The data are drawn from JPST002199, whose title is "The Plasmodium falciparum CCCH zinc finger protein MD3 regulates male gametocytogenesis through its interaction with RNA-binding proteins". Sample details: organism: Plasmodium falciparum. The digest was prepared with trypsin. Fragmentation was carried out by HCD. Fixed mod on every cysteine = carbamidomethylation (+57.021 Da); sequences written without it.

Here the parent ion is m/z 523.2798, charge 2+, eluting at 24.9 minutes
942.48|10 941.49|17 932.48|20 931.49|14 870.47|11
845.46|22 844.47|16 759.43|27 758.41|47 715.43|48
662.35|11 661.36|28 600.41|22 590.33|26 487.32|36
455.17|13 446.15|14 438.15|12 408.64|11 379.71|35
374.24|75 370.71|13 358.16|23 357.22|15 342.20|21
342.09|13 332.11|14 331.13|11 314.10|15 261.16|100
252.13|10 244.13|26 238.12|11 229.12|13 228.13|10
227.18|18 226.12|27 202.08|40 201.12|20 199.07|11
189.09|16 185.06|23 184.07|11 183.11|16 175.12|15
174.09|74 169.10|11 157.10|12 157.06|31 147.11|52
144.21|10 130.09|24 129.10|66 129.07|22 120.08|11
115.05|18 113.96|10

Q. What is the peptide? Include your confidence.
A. NSEDLILNK
Probability correct: 99%
Could also be: none

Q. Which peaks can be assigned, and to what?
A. y1 (147.11), y2 (261.16), y3 (374.24), y4 (487.32), y5 (600.41), y6 (715.43), y7 (844.47), y8 (931.49), b2 (202.08), b3 (331.13), b4 (446.15), y1-H2O (129.10), y1-NH3 (130.09), y2-NH3 (244.13), y3-NH3 (357.22), b2-H2O (184.07), b2-NH3 (185.06), b3-NH3 (314.10), a2 (174.09), int. DL-CO (201.12), int. LI (227.18), int. LN (228.13), int. DL (229.12), int. SED (332.11), int. DLI (342.20), int. EDL (358.16)

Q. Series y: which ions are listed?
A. y1, y2, y3, y4, y5, y6, y7 and y8.